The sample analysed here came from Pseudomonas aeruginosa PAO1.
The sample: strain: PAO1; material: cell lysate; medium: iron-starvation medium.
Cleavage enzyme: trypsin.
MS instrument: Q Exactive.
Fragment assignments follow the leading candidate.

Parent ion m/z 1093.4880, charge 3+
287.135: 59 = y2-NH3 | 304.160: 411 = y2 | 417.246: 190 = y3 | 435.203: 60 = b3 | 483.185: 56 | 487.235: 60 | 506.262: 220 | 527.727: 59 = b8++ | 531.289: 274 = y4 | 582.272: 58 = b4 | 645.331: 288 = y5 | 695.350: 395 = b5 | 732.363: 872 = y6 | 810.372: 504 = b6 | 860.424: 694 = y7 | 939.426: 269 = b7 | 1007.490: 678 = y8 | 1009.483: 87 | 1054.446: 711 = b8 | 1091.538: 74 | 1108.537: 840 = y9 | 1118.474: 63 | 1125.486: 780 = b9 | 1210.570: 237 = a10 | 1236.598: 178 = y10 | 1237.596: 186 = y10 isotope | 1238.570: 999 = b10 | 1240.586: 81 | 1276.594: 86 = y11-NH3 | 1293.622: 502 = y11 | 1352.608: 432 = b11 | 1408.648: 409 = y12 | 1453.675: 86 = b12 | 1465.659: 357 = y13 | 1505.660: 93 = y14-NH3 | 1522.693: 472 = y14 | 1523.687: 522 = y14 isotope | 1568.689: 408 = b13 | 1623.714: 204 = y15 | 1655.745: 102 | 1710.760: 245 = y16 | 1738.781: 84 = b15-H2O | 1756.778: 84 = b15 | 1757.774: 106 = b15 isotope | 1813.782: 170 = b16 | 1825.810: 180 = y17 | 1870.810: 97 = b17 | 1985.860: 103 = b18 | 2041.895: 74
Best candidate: YRDFIDEDALNTDSTGGN[Deamidated]GQTFQSNNIER [almost certain, 98%]
Calculated mass: 3277.4396 Da
Error: +0.8 ppm
Backbone bonds with an ion: 25 of 28
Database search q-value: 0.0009
Neutral mass: 3277.442 Da
Order taken from the database: Y1-D3, E28-R29